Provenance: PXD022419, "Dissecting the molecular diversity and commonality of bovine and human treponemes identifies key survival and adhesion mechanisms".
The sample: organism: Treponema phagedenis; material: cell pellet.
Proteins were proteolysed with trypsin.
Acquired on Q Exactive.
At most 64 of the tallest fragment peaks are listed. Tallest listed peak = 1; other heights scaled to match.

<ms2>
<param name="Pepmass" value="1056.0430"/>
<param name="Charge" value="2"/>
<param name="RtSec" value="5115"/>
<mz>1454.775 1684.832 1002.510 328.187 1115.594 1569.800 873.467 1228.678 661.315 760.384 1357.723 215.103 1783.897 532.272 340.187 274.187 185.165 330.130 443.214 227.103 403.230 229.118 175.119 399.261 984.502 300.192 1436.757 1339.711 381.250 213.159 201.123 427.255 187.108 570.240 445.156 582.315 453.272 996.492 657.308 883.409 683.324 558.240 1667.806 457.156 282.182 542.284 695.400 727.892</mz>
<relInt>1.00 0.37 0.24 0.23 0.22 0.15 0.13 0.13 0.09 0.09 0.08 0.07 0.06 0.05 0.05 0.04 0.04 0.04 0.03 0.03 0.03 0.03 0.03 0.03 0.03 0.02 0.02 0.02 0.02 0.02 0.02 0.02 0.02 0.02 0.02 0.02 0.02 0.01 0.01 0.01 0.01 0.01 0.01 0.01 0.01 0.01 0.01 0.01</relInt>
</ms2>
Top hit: VDLVDDPELIELVEEEVR
Estimated confidence: 0.99
PTMs: none | Elemental formula: C92H151N21O35 | Theoretical neutral mass: 2110.0681 Da | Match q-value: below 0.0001 | Protein: Elongation factor Tu (tufA, A0A0B7GXP9) | Location: 138-155 | Measured neutral mass: 2110.071 Da
Assignments:
  175.119 y1
  185.165 LV-CO internal
  187.108 a2
  201.123 DL-CO internal
  213.159 LV internal
  215.103 b2
  227.103 PE internal
  229.118 DL internal
  274.187 y2
  300.192 a3
  328.187 b3
  330.130 VDD internal
  340.187 PEL internal
  399.261 a4
  403.230 y3
  427.255 b4
  443.214 DLVD internal
  453.272 PELI internal
  457.156 DDPE internal
  532.272 y4
  542.284 b5
  582.315 PELIE internal
  657.308 b6
  661.315 y5
  695.400 PELIEL internal
  727.892 y12++
  760.384 y6
  873.467 y7
  883.409 b8
  984.502 y8-H2O
  996.492 b9
  1002.510 y8
  1115.594 y9
  1228.678 y10
  1339.711 y11-H2O
  1357.723 y11
  1436.757 y12-H2O
  1454.775 y12
  1569.800 y13
  1667.806 y14-NH3
  1684.832 y14
  1783.897 y15